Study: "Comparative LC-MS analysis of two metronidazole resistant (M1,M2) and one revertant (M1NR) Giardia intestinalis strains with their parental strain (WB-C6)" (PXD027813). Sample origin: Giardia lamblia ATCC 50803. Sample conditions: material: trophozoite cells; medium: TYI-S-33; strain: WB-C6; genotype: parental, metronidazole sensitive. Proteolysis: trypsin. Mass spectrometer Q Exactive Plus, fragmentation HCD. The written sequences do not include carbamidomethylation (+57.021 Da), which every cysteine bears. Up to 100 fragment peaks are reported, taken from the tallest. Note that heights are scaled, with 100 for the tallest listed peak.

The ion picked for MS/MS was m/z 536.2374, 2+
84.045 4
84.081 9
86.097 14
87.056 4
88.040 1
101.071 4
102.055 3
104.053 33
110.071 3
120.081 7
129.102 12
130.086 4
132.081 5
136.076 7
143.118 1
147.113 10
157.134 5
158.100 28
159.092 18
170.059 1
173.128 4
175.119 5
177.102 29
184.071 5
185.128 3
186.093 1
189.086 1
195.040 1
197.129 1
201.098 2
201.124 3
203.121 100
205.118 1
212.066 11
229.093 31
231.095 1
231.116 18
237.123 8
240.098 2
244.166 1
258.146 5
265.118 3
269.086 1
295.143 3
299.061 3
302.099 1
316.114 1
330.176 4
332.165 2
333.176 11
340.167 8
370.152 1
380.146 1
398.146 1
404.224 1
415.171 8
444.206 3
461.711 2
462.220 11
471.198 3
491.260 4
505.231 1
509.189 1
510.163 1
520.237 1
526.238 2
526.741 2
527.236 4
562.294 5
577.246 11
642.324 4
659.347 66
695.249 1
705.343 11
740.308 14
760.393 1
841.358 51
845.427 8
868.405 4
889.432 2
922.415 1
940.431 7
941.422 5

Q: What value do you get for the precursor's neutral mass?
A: Computed: 1070.460 Da. Method: (m/z − 1.00728) × 2.

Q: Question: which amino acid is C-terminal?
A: The residue is lysine (K).

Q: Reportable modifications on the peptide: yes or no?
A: None.

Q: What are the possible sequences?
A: MVTYDEGEK
Estimated confidence: 99%

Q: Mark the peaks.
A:
147.113,y1
333.176,y3
462.220,y4
577.246,y5
740.308,y6
841.358,y7
940.431,y8
231.116,b2
332.165,b3
129.102,y1-H2O
130.086,y1-NH3
258.146,y2-H2O
444.206,y4-H2O
922.415,y8-H2O
461.711,y8-H2O++
203.121,a2
527.236,prec-H2O++
173.128,internal VT-CO
201.124,internal VT
237.123,internal TY-CO
265.118,internal TY
302.099,internal DEG
316.114,internal EGE
380.146,internal TYD
509.189,internal TYDE
84.045,E-H2O immonium
84.081,K-NH3 immonium
88.040,D immonium
102.055,E immonium
104.053,M immonium
136.076,Y immonium

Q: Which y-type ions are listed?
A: y1, y3, y4, y5, y6, y7 and y8.

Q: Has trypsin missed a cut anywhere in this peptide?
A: Zero.